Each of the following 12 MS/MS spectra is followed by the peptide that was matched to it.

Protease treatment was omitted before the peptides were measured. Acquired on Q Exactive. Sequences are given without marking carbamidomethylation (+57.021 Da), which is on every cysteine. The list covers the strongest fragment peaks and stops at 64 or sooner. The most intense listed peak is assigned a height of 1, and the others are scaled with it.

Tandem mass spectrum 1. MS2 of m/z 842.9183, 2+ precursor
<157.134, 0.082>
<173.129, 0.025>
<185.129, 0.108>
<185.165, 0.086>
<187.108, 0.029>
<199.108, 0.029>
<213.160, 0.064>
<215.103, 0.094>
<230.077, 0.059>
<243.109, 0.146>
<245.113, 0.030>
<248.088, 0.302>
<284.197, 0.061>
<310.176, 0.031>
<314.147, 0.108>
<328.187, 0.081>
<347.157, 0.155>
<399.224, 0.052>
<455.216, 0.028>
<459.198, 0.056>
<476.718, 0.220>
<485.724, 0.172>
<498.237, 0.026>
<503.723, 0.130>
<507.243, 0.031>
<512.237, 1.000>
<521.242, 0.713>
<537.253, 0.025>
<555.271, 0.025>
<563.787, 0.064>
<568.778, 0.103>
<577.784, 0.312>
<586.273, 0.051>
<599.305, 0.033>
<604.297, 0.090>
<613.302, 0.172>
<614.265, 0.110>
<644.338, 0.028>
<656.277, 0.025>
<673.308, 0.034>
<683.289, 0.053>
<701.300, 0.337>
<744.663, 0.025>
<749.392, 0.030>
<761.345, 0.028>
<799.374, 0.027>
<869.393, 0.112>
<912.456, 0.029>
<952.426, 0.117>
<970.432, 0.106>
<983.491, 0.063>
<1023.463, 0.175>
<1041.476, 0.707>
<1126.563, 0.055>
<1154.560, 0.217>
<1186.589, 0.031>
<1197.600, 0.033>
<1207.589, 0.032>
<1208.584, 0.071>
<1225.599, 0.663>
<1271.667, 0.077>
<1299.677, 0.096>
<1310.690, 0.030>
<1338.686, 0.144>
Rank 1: NQAYHSPATALAIVDN
Match confidence: 0.99
Modifications: none; Chemical formula: C73H113N21O25; Organism: Mus musculus; Stretches of unproven order: N1-Q2, Y4-H5, P7-A8, D15-N16
Assignments: [(157.134, "int AL-CO"), (185.129, "int AL"), (185.165, "int IV-CO"), (187.108, "int VD-CO"), (213.160, "int IV"), (215.103, "int VD"), (230.077, "y2-H2O"), (243.109, "b2"), (248.088, "y2"), (284.197, "int AIV"), (314.147, "b3"), (328.187, "int IVD"), (347.157, "y3"), (399.224, "int AIVD"), (459.198, "b4-H2O"), (476.718, "b9-H2O²⁺"), (485.724, "b9²⁺"), (512.237, "b10-H2O²⁺"), (521.242, "b10²⁺"), (568.778, "b11-H2O²⁺"), (577.784, "b11²⁺"), (586.273, "a5"), (604.297, "b12-H2O²⁺"), (613.302, "b12²⁺"), (614.265, "b5"), (673.308, "a6"), (683.289, "b6-H2O"), (701.300, "b6"), (869.393, "b8"), (952.426, "b9-H2O"), (970.432, "b9"), (1023.463, "b10-H2O"), (1041.476, "b10"), (1126.563, "a11"), (1154.560, "b11"), (1197.600, "a12"), (1207.589, "b12-H2O"), (1225.599, "b12"), (1310.690, "a13"), (1338.686, "b13")]

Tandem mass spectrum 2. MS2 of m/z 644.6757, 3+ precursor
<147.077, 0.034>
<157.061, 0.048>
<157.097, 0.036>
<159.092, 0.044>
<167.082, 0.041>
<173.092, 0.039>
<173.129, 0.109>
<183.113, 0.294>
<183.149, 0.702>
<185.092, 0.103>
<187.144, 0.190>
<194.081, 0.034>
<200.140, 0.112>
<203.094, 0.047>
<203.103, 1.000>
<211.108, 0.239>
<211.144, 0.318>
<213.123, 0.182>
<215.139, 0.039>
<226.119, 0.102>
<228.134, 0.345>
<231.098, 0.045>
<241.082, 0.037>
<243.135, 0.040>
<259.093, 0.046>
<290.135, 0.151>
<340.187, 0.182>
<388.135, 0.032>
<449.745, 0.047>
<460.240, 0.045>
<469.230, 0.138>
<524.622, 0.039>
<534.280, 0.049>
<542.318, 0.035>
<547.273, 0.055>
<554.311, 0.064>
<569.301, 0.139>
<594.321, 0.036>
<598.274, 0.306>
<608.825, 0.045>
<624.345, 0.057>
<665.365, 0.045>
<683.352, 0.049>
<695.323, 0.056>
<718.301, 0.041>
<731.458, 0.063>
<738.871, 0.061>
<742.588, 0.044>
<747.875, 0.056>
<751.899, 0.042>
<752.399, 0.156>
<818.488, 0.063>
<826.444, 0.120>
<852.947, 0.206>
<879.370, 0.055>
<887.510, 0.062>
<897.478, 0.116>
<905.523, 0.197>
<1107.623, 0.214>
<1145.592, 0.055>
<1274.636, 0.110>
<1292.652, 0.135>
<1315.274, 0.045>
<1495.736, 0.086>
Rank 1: LNPIEEEPIAHKAISSPS
Match confidence: 0.90
Modifications: none; Chemical formula: C85H138N22O29; Organism: Mus musculus; Stretches of unproven order: L1-N2, P3-I4, P8-I9, H11-S15, P17-S18
Assignments: [(185.092, "y2-H2O"), (200.140, "a2"), (203.103, "y2"), (211.108, "b2-NH3"), (228.134, "b2"), (290.135, "y3"), (340.187, "int PIE"), (388.135, "int EEE"), (469.230, "int PIEE"), (554.311, "y11²⁺"), (598.274, "int PIEEE"), (683.352, "y13²⁺"), (695.323, "int PIEEEP"), (738.871, "y14-H2O²⁺"), (747.875, "y14²⁺"), (826.444, "y8"), (852.947, "y16²⁺"), (897.478, "y9"), (1107.623, "y11")]

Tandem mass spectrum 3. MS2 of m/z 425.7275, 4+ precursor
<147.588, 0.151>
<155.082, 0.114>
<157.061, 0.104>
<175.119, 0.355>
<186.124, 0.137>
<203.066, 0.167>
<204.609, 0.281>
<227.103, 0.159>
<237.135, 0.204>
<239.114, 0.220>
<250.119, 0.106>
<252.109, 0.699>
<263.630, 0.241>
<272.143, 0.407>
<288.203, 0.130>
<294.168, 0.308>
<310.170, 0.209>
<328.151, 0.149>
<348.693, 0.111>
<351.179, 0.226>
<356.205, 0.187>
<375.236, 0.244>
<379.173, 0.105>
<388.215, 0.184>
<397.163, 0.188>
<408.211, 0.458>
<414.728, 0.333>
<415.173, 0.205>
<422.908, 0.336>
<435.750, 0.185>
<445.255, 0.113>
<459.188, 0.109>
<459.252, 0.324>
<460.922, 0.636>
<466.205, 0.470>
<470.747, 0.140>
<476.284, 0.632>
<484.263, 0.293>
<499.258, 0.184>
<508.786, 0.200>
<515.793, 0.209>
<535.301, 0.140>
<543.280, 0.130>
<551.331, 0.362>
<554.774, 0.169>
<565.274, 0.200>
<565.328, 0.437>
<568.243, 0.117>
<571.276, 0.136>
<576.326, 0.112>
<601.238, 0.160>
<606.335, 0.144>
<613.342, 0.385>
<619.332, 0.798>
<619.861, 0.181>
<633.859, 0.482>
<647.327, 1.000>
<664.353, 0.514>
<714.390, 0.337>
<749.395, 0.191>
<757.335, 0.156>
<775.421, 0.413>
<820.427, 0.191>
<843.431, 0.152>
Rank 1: AQRAGYKAAIVHNVDS
Match confidence: 0.99
Modifications: none; Chemical formula: C73H118N24O23; Organism: Mus musculus; Stretches of unproven order: A1-R3, A4-G5, V14-S16
Assignments: [(203.066, "y2-H2O"), (351.179, "int VHN"), (356.205, "b3"), (388.215, "b7²⁺"), (414.728, "b8-H2O²⁺"), (422.908, "b12³⁺"), (459.252, "b9²⁺"), (460.922, "b13³⁺"), (466.205, "int HNVD"), (484.263, "b5"), (515.793, "b10²⁺"), (565.328, "b11²⁺"), (619.332, "a6"), (633.859, "b12²⁺"), (647.327, "b6"), (775.421, "b7")]

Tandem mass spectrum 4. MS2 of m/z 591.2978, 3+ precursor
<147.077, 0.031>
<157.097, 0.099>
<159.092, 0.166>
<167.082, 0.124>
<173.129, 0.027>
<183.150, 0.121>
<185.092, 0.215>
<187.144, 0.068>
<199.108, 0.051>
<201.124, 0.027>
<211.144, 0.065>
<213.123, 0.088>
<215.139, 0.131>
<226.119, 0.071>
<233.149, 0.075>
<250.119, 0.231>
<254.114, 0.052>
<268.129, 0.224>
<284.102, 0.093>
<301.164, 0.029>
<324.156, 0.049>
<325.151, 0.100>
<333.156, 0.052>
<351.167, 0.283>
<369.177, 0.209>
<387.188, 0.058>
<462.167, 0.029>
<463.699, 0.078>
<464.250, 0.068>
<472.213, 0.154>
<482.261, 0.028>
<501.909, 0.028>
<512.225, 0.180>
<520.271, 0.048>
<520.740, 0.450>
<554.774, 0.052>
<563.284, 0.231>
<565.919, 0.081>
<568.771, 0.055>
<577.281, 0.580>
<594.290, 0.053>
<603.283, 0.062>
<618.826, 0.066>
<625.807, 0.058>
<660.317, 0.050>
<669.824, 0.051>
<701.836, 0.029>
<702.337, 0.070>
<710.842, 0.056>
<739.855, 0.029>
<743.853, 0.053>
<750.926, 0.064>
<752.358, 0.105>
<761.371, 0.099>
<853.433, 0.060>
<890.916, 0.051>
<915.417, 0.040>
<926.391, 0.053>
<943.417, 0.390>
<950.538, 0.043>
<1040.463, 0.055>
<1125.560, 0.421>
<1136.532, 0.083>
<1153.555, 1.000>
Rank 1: WNHRYGEPIPSTTLT
Match confidence: 0.90
Modifications: none; Chemical formula: C80H118N22O24; Organism: Mus musculus; Stretches of unproven order: W1-R4, Y5-E7, S11-T13, L14-T15
Assignments: [(157.097, "int PS-CO"), (159.092, "Imm-W"), (167.082, "int PS-H2O"), (183.150, "int PI-CO"), (185.092, "int PS"), (211.144, "int PI"), (215.139, "y2-H2O"), (233.149, "y2"), (284.102, "b2-NH3"), (387.188, "int PSTT"), (463.699, "b7-NH3²⁺"), (472.213, "b7²⁺"), (512.225, "b8-NH3²⁺"), (520.740, "b8²⁺"), (568.771, "b9-NH3²⁺"), (577.281, "b9²⁺"), (594.290, "b4"), (625.807, "b10²⁺"), (660.317, "b11-H2O²⁺"), (710.842, "b12-H2O²⁺"), (761.371, "b13-H2O²⁺"), (915.417, "a7"), (926.391, "b7-NH3"), (943.417, "b7"), (1040.463, "b8"), (1125.560, "a9"), (1136.532, "b9-NH3"), (1153.555, "b9")]

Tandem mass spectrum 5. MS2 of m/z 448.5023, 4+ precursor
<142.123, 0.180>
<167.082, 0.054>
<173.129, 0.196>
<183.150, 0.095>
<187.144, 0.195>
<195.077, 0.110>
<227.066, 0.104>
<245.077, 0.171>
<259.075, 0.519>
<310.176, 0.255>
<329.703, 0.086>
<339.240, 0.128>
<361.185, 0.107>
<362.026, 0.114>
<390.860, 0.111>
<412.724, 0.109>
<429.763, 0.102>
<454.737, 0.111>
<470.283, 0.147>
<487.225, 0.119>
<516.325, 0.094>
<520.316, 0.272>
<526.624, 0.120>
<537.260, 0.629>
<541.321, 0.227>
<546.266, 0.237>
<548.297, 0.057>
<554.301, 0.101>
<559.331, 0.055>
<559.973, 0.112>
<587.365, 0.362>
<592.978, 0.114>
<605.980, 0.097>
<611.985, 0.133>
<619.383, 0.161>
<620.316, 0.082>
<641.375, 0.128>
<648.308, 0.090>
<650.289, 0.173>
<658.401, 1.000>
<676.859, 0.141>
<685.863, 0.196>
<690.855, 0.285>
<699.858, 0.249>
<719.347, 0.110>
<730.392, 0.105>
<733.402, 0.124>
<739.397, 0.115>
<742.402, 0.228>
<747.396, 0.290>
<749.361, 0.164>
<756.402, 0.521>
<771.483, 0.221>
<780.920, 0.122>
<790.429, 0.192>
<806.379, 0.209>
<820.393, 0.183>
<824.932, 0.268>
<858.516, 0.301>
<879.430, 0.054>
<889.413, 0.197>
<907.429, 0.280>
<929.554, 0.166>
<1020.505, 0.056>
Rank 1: LTNDRYVASLAARNKV
Match confidence: 0.90
Modifications: none; Chemical formula: C77H131N25O24; Organism: Mus musculus; Stretches of unproven order: T2-V7, R13-V16
Assignments: [(187.144, "a2"), (329.703, "y6²⁺"), (429.763, "y8²⁺"), (470.283, "int ARNK"), (487.225, "int TNDR"), (516.325, "y4"), (559.973, "y15³⁺"), (587.365, "y5"), (641.375, "y6-NH3"), (658.401, "y6"), (771.483, "y7"), (858.516, "y8"), (929.554, "y9"), (1020.505, "b9")]

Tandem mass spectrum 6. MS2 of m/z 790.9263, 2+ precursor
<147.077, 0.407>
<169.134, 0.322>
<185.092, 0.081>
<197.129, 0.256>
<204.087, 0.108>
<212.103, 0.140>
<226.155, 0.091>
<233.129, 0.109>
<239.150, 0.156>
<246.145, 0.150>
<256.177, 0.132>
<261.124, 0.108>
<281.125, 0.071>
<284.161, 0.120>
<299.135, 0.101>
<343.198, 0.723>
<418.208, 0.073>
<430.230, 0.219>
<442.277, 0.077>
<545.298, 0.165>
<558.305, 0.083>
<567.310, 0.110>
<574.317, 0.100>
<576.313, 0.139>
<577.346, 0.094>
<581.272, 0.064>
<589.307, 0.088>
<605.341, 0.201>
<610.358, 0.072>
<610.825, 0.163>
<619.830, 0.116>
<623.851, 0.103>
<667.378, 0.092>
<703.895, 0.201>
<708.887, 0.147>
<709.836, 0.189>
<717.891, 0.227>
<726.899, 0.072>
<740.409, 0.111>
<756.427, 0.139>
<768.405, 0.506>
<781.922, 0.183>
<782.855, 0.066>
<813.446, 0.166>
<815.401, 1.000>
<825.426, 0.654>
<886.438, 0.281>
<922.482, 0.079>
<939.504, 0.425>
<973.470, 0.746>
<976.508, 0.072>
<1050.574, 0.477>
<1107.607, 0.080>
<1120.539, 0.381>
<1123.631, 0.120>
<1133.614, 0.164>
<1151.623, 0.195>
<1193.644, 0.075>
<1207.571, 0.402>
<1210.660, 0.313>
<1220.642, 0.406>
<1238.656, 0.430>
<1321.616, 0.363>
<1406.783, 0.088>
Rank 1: VRVSYYGPKTSPVQ
Match confidence: 0.99
Modifications: none; Chemical formula: C72H113N19O21; Organism: Mus musculus; Stretches of unproven order: V1-R2, V3-S4
Assignments: [(147.077, "y1"), (169.134, "int PV-CO"), (185.092, "int SP"), (197.129, "int PV"), (226.155, "int PK"), (239.150, "b2-NH3"), (246.145, "y2"), (256.177, "b2"), (284.161, "int SPV"), (343.198, "y3"), (430.230, "y4"), (442.277, "b4"), (567.310, "b10-H2O²⁺"), (576.313, "b10²⁺"), (577.346, "a5"), (605.341, "b5"), (610.358, "int PKTSPV"), (610.825, "b11-H2O²⁺"), (619.830, "b11²⁺"), (708.887, "b13-H2O²⁺"), (717.891, "b13²⁺"), (740.409, "a6"), (756.427, "y7"), (768.405, "b6"), (781.922, "p-H2O²⁺"), (813.446, "y8"), (825.426, "b7"), (922.482, "b8"), (976.508, "y9"), (1050.574, "b9"), (1123.631, "a10"), (1133.614, "b10-H2O"), (1151.623, "b10"), (1210.660, "a11"), (1220.642, "b11-H2O"), (1238.656, "b11")]

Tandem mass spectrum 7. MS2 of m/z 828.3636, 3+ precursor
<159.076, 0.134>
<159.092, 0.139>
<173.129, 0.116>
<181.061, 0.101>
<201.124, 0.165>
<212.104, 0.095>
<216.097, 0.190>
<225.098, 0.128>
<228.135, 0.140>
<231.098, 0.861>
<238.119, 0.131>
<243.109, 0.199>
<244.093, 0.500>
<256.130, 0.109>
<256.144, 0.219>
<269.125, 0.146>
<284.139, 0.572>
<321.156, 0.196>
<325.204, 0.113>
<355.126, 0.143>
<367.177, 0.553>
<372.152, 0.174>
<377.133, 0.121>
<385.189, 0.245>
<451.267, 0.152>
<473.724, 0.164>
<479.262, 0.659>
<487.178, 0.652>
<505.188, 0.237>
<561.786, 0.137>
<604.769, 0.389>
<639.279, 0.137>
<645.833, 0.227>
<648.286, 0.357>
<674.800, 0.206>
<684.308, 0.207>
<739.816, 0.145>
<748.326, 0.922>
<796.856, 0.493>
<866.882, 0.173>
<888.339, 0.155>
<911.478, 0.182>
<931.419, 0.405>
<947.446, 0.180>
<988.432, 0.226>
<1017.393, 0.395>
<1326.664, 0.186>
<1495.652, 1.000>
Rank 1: PGPNIGGDTHFDSAEPWTVQNED
Match confidence: 0.90
Modifications: none; Chemical formula: C107H151N29O40; Organism: Mus musculus; Stretches of unproven order: P1-I5, G6-H10, F11-D12, A14-E15, W17-V19, N21-D23
Assignments: [(159.076, "int SA"), (159.092, "Imm-W"), (173.129, "int TV-CO"), (201.124, "int TV"), (212.104, "int PN"), (216.097, "int NE-CO"), (228.135, "int NI"), (243.109, "int QN"), (244.093, "int NE"), (256.144, "int PW-CO"), (269.125, "int GPN"), (284.139, "int PW"), (367.177, "int PWT-H2O"), (372.152, "int QNE"), (377.133, "y3"), (385.189, "int PWT"), (451.267, "a5"), (473.724, "b10²⁺"), (479.262, "b5"), (487.178, "y4-H2O"), (505.188, "y4"), (604.769, "b12²⁺"), (639.279, "b13-H2O²⁺"), (648.286, "b13²⁺"), (674.800, "b14-H2O²⁺"), (739.816, "b15-NH3²⁺"), (748.326, "b15²⁺"), (796.856, "b16²⁺"), (931.419, "b18-H2O²⁺"), (988.432, "y8"), (1495.652, "b15")]

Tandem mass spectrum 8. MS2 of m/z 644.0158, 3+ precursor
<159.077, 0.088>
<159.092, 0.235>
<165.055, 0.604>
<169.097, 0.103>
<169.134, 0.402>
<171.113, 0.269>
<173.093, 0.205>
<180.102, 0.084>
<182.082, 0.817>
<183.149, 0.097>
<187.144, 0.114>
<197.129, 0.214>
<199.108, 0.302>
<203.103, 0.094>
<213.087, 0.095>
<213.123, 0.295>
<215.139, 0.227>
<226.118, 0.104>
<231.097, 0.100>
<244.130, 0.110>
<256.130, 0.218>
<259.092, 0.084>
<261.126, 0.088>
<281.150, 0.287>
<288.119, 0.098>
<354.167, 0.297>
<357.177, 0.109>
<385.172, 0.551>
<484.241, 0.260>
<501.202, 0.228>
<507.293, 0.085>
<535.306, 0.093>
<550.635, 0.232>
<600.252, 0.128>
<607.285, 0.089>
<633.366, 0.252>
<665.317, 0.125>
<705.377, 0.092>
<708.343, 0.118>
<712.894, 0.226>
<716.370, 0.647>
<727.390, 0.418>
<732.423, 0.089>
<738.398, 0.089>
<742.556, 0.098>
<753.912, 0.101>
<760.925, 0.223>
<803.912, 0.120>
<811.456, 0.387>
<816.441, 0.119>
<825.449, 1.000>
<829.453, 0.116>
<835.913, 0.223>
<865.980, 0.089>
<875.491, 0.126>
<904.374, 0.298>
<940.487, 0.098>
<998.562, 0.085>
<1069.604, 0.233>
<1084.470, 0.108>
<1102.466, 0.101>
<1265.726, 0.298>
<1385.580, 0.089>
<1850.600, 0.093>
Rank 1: PPSPKVTYKAPVPTGEVY
Match confidence: 0.90
Modifications: none; Chemical formula: C91H140N20O26; Organism: Mus musculus; Stretches of unproven order: P1-K5, V6-K9, P11-V12, P13-T14
Assignments: [(182.082, "y1"), (256.130, "int PTG"), (281.150, "y2"), (288.119, "int TGE"), (385.172, "int PTGE"), (484.241, "int PTGEV"), (507.293, "b5"), (535.306, "b10²⁺"), (633.366, "b12²⁺"), (665.317, "y6"), (732.423, "b14²⁺"), (760.925, "b15²⁺"), (816.441, "b16-H2O²⁺"), (825.449, "b16²⁺"), (865.980, "b17-H2O²⁺"), (998.562, "b9"), (1069.604, "b10"), (1265.726, "b12")]

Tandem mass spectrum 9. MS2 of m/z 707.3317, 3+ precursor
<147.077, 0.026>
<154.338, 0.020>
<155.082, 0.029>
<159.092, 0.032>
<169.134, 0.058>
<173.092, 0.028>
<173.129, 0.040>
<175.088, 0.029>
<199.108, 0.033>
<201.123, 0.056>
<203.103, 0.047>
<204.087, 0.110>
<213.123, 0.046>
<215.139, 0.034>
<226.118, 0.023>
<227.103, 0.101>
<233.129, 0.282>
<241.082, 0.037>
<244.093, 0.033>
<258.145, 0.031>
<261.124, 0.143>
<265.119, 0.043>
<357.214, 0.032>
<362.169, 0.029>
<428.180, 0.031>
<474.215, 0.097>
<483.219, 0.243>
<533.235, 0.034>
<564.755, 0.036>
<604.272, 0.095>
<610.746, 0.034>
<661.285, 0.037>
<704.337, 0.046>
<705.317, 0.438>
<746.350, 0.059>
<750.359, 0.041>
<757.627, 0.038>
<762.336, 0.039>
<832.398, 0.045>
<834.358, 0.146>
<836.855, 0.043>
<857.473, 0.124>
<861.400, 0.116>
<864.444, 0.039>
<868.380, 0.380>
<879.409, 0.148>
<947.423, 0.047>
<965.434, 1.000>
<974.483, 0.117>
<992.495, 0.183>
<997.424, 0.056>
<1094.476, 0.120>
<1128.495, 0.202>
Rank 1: EEEKYTVIYPYTARDQD
Match confidence: 0.90
Modifications: none; Chemical formula: C94H138N22O34; Organism: Mus musculus; Stretches of unproven order: E1-V7, R14-D17
Assignments: [(155.082, "int TA-H2O"), (173.092, "int TA"), (173.129, "int TV-CO"), (201.123, "int TV"), (233.129, "int YP-CO"), (241.082, "b2-H2O"), (244.093, "y2-H2O"), (258.145, "int EK"), (261.124, "int YP"), (265.119, "int YT"), (362.169, "int PYT"), (474.215, "y8-H2O²⁺"), (483.219, "y8²⁺"), (533.235, "y4"), (564.755, "y9²⁺"), (604.272, "y5"), (661.285, "b5-H2O"), (704.337, "int PYTARD"), (705.317, "y6"), (750.359, "b12-NH3²⁺"), (762.336, "b6-H2O"), (861.400, "b7-H2O"), (868.380, "y7"), (879.409, "b7"), (947.423, "y8-H2O"), (965.434, "y8"), (974.483, "b8-H2O"), (992.495, "b8"), (1128.495, "y9")]

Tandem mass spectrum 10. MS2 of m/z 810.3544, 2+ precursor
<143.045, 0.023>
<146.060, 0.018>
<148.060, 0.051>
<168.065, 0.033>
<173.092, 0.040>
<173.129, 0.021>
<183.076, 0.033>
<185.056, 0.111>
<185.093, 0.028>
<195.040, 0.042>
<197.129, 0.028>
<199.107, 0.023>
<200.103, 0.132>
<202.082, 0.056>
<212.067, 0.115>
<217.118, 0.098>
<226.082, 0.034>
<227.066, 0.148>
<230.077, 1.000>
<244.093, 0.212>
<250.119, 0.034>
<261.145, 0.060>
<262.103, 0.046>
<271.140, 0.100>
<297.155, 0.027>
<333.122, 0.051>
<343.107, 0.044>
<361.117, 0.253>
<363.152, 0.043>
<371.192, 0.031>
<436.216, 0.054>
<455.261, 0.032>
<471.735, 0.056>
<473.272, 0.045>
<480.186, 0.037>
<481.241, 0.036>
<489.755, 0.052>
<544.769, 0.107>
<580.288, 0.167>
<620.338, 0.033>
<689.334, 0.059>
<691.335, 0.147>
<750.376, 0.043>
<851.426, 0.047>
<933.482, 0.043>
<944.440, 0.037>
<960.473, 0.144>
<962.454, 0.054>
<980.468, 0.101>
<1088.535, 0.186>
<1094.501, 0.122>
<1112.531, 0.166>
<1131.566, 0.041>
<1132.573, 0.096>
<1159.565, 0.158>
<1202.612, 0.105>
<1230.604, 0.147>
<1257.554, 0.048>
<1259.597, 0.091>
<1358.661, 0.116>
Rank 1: DNMFSGSKINYTEN
Match confidence: 0.99
Modifications: none; Chemical formula: C68H102N18O26S; Organism: Mus musculus; Stretches of unproven order: D1-N2, S5-I9, E13-N14
Assignments: [(202.082, "a2"), (212.067, "b2-H2O"), (230.077, "b2"), (244.093, "y2-H2O"), (262.103, "y2"), (333.122, "a3"), (343.107, "b3-H2O"), (361.117, "b3"), (363.152, "y3"), (962.454, "b9-H2O"), (980.468, "b9"), (1094.501, "b10"), (1112.531, "y10"), (1257.554, "b11"), (1259.597, "y11")]

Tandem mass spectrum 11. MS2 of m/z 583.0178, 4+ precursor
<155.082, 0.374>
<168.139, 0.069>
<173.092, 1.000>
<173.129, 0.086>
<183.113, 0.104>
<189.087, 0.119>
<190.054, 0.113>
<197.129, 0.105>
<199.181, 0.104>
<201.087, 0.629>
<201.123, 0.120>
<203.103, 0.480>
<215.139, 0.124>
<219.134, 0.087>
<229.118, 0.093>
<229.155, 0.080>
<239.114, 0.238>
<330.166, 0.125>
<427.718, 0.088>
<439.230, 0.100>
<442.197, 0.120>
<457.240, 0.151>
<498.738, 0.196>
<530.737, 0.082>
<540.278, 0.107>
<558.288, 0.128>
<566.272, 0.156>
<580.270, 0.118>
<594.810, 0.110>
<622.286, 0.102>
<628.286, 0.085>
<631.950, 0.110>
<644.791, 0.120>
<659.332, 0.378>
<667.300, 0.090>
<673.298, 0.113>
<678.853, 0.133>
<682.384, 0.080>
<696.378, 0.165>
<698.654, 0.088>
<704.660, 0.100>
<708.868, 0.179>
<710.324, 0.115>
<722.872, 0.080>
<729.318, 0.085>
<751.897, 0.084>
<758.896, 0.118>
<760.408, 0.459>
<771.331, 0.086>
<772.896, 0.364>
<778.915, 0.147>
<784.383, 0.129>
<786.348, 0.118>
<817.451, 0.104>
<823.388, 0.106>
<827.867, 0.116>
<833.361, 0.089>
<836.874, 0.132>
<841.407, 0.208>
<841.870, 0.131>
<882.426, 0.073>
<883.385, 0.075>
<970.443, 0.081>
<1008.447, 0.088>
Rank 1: AELDTVCRHNYEGPETHTSL
Match confidence: 0.90
Modifications: only the fixed ones; Chemical formula: C97H149N29O36S; Stretches of unproven order: A1-E2, D4-Y11, P14-E15, H17-T18, S19-L20
Assignments: [(173.092, "a2"), (201.087, "b2"), (201.123, "y2-H2O"), (219.134, "y2"), (330.166, "int LDT"), (439.230, "y4-H2O"), (457.240, "y4"), (540.278, "y5-H2O"), (558.288, "y5"), (710.324, "y18³⁺"), (771.331, "b7-H2O"), (784.383, "y7"), (823.388, "y8-H2O"), (841.407, "y8"), (841.870, "y14-H2O²⁺"), (970.443, "y9"), (1008.447, "y17²⁺")]

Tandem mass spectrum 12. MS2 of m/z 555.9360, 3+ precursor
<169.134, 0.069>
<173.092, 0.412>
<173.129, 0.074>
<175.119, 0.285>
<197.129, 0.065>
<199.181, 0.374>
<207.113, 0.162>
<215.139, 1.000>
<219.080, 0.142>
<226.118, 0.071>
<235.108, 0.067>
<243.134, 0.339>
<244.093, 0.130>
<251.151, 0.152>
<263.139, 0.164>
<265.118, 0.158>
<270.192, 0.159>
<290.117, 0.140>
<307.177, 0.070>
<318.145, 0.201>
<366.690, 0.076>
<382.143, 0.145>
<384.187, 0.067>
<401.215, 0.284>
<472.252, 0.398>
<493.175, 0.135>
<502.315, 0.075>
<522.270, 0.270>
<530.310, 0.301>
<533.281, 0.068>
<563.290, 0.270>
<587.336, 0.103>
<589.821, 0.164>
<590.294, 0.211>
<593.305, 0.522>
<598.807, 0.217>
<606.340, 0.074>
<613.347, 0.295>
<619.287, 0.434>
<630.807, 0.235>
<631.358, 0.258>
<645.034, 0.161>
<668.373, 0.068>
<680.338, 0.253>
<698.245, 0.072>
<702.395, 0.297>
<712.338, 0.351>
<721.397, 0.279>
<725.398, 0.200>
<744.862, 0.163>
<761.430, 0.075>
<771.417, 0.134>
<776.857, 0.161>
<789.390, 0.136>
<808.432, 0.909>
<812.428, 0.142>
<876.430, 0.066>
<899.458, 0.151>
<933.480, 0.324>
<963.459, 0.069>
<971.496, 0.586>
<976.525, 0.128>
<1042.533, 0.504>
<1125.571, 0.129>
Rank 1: IEYAM[+15.9949]AYSKAAFER
Match confidence: 0.99
Modifications: oxidation on M5; Chemical formula: C75H112N18O23S; Organism: Mus musculus; Stretches of unproven order: A4-M5, F12-E13
Assignments: [(175.119, "y1"), (215.139, "a2"), (226.118, "y3²⁺"), (243.134, "b2"), (290.117, "int AM[+15.9949]A"), (382.143, "int YAM[+15.9949]"), (522.270, "y4"), (593.305, "y5"), (598.807, "y11-CH4SO²⁺"), (630.807, "y11²⁺"), (680.338, "y12-CH4SO²⁺"), (712.338, "y12²⁺"), (721.397, "y6"), (744.862, "y13-CH4SO²⁺"), (776.857, "y13²⁺"), (808.432, "y7"), (971.496, "y8"), (1042.533, "y9"), (1125.571, "y10-CH4SO")]